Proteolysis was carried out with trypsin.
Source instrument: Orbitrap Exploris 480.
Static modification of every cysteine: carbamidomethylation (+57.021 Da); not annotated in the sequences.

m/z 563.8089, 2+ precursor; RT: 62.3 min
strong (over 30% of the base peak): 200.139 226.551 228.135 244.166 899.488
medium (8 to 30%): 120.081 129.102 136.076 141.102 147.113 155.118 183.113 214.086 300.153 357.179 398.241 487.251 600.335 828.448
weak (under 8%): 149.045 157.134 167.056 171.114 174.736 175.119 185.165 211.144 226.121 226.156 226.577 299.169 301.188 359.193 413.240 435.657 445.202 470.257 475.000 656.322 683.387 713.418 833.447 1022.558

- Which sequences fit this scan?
  NIADLIGADPK 99%

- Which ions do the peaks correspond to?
  129.102 y1-H2O, 147.113 y1, 171.114 internal IG, 200.139 a2, 226.156 y2-H2O, 228.135 b2, 244.166 y2, 299.169 b3, 300.153 internal IAD, 357.179 internal IGAD, 359.193 y3, 413.240 internal IADL, 487.251 y5, 600.335 y6, 713.418 y7, 828.448 y8, 899.488 y9